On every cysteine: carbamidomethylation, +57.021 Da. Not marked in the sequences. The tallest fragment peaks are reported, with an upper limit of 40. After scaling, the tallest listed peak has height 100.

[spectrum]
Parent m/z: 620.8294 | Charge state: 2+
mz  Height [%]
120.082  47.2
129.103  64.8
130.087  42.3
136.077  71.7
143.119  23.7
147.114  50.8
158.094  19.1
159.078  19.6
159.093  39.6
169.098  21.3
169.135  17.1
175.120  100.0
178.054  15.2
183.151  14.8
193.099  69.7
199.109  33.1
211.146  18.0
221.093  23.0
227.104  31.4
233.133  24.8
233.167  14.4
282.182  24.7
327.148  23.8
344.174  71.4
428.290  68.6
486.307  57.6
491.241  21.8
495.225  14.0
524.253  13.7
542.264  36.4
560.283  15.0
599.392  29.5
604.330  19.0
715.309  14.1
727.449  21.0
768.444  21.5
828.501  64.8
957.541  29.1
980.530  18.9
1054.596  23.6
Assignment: GEPETQLPLTR
How sure: 0.99
Mods: none
Precursor mass error: -1.3 ppm
Share of listed intensity explained: 27%
Bond coverage: 7 of 10
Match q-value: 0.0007
Protein match: Protein CLEC16A (CLEC16A, Q2KHT3)
Measured neutral mass: 1239.644 Da
What each peak is: 158.094 is y1-NH3, 159.078 is a2, 175.120 is y1, 486.307 is y4, 599.392 is y5, 727.449 is y6, 828.501 is y7, 957.541 is y8, 1054.596 is y9

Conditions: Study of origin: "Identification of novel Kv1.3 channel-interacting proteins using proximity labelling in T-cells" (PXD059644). The sample originates from Homo sapiens. Proteolysis was carried out with trypsin. Instrument of acquisition: Q Exactive. The peak lists were processed by MaxQuant, which moves fragments of known charge to their 1+ m/z.